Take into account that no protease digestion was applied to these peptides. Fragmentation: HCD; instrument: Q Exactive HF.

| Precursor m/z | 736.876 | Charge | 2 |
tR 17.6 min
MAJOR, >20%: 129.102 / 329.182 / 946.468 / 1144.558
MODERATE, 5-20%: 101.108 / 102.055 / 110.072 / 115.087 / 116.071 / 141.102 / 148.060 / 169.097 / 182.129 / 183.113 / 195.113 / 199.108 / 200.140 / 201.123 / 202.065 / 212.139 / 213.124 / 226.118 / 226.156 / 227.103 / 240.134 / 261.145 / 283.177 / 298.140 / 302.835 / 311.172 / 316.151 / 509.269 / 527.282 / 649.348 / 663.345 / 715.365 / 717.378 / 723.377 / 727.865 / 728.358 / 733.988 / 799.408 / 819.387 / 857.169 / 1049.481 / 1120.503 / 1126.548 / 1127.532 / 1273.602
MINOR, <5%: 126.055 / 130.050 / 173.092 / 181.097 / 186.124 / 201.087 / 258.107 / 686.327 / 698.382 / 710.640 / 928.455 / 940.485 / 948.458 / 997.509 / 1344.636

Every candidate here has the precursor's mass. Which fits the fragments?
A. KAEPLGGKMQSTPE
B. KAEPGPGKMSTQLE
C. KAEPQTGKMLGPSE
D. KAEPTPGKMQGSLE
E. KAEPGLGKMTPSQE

KAEPTPGKMQGSLE, candidate D.

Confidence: almost certain
Interpreted peaks:
| m/z | ion |
|---|---|
| 329.182 | b3+ |
| 946.468 | y9+ |
| 1144.558 | y11+ |
| 527.282 | b5+ |
| 200.140 | b2+ |
| 311.172 | b3-H2O+ |
| 148.060 | y1+ |
| 298.140 | AEP internal |
| 102.055 | immonium E |
| 283.177 | PGK internal |
| 727.865 | p-H2O++ |
| 261.145 | y2+ |
| 101.108 | a1+ |
| 663.345 | b13++ |
| 728.358 | p-NH3++ |
| 509.269 | b5-H2O+ |
| 1127.532 | y11-NH3+ |
| 183.113 | b2-NH3+ |
| 182.129 | b2-H2O+ |
| 1273.602 | y12+ |
| 1126.548 | y11-H2O+ |
| 940.485 | b9+ |
| 130.050 | y1-H2O+ |
| 928.455 | y9-H2O+ |
| 1344.636 | y13+ |